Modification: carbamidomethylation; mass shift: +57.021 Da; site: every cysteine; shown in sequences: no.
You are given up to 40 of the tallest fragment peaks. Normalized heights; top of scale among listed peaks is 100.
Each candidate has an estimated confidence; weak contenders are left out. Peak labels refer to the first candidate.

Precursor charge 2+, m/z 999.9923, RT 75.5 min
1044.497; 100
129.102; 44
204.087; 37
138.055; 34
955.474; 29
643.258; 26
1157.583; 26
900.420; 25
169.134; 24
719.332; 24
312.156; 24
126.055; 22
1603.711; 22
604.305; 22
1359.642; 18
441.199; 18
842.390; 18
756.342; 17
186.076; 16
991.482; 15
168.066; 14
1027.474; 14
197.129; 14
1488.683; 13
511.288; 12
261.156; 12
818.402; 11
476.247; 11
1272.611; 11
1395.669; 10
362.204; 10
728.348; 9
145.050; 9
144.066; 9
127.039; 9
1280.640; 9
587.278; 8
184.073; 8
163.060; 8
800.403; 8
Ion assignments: y2 +NK 261.156, y3 +T 362.204, y4 +N 476.247, y5 +Q 604.305, y6 +D 719.332, y7 +V 818.402, y9 +PE 1044.497, y10 +L 1157.583, y11 +D 1272.611, y12 +S 1359.642, y13 +E 1488.683, y14 +D 1603.711, y16++ +PV 900.420, b5 511.288, b8 +ESD 842.390, b9 +L 955.474, b12 +PEV 1280.640, b13 +D 1395.669, y1-H2O 129.102, y5-NH3 587.278, y9-NH3 1027.474, precursor-NH3++ 991.482, internal PV-CO 169.134, internal PV 197.129, internal PVD 312.156, internal PVDE 441.199, internal PVDESD 643.258
ID: KAPVDESDLPEVDQNTNK
Conf.: 99%
PTMs: none
Elemental formula: C83H135N23O34
Theoretical neutral mass: 1997.9542 Da
Matched intensity: 74%
From protein: TLC domain-containing protein (101745731, A0A8R1WMH4)
Position in protein: 348-365
Species: Bombyx mori
Measured neutral mass: 1997.970 Da
Stretches of unproven order: K1-A2, P3-V4, P10-E11, N17-K18

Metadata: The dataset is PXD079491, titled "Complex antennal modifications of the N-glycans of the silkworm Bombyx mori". The analysed material came from Bombyx mori. Sample details: extract: HILIC glycopeptide enrichment, trypsin in-solution digest. The digesting enzyme was trypsin. MS2 spectra: HCD, acquired on Q Exactive HF.